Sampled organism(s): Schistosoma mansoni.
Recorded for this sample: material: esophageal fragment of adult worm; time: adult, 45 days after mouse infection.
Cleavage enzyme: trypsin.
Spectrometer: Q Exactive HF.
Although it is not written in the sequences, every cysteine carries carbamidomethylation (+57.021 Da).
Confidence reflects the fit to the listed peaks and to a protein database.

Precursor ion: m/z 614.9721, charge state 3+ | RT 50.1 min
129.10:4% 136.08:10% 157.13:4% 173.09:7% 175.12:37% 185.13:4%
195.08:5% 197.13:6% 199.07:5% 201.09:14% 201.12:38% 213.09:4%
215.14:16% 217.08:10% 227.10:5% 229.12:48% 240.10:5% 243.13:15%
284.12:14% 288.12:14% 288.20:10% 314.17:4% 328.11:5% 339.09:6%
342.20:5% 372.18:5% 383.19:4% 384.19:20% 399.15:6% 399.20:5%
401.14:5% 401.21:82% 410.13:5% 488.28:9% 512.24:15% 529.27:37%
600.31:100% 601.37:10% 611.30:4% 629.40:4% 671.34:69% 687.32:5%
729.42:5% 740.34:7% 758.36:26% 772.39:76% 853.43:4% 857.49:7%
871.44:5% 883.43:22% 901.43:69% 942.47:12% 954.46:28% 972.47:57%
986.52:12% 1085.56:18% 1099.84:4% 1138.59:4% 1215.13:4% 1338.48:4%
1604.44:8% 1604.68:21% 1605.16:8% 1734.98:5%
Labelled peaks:
157.13: AL-CO internal
173.09: TA internal
175.12: y1
185.13: AL internal
199.07: ES-H2O internal
201.09: EA internal
201.12: a2
215.14: EL-CO internal
217.08: ES internal
227.10: PE internal
229.12: b2
243.13: EL internal
288.12: SEA internal
314.17: EAL internal
342.20: b3
372.18: ELE internal
384.19: y3-NH3
401.21: y3
512.24: y4-NH3
529.27: y4
600.31: y5
671.34: y6
687.32: b6
740.34: b7-H2O
758.36: b7
772.39: y7
853.43: b8-H2O
871.44: b8
883.43: y8-H2O
901.43: y8
942.47: b9
954.46: y9-H2O
972.47: y9
1085.56: y10
1138.59: y11-H2O
Best candidate: VELESEALAETAAQPER
Est. probability: 99%
Theoretical neutral mass: 1841.9007 Da; Share of listed intensity explained: 82%; Observed mass: 1841.894 Da; Peptide ends: one end was not made by the enzyme; Order not shown by the fragments: V1-E2, E4-E6, P15-E16